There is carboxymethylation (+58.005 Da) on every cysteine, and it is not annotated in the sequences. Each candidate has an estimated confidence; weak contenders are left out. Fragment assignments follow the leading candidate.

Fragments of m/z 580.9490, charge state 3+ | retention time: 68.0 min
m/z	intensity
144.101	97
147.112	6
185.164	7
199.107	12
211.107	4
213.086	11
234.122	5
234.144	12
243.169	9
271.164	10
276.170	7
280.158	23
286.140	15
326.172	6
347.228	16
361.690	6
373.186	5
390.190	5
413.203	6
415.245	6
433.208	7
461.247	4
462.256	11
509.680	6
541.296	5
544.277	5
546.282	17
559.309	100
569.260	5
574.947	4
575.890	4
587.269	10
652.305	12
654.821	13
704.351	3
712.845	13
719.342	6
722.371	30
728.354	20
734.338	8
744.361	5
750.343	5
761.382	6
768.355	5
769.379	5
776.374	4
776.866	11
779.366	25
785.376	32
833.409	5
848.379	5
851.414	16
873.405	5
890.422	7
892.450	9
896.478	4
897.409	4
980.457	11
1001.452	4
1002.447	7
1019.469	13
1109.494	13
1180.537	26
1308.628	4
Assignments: none made
Candidates, best first: unidentified
Measured neutral mass: 1739.825 Da

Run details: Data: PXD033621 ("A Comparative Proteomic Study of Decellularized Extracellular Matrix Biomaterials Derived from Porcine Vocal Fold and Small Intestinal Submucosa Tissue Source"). Sample from Sus scrofa. Digestion: trypsin. Mass spectrometer used: Orbitrap Fusion.